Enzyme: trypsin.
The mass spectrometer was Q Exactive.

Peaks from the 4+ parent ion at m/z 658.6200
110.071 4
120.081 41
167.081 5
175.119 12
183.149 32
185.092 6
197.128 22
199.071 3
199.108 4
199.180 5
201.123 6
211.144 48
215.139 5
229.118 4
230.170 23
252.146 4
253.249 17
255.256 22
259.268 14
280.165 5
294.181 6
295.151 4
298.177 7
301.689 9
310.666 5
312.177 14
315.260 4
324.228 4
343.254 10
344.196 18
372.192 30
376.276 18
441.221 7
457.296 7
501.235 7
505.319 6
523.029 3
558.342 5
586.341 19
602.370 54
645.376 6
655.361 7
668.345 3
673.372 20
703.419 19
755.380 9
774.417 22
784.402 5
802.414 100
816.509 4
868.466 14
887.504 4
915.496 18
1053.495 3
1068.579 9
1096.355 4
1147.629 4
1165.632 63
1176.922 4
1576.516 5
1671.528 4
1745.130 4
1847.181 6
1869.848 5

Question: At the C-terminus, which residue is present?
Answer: Arginine, written R.

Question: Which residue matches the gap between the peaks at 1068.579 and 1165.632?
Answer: gap=97.053; residue=proline (P); residue mass=97.053

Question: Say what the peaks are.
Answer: y1 at 175.119; y2 at 312.177; y3 at 441.221; y5 at 668.345; y6 at 755.380; y7 at 868.466; y9 at 1068.579; y10 at 1165.632; b1 at 343.254; b2 at 457.296; b3 at 586.341; b4 at 673.372; b5 at 802.414; b6 at 915.496; y2-NH3 at 295.151; y10-H2O at 1147.629; b4-H2O at 655.361; b5-H2O at 784.402; a1 at 315.260; a3 at 558.342; a4 at 645.376; a5 at 774.417; a6 at 887.504; int. IPS-H2O at 280.165; int. IPS at 298.177; int. PLI at 324.228; imm. H at 110.071; tag ion at 230.170

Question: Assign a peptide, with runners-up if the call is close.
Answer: (tmt)-INESEIVEPLIPSILSNLEHR (confidence 0.99)

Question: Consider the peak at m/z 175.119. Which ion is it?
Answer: m/z 175.119 = y1; the last residue (R), charge 1+.

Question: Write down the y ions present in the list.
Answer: y1, y2, y3, y5, y6, y7, y9 and y10.

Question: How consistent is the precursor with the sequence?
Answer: We calculate m/z 658.6193, so the error is +1.0 ppm.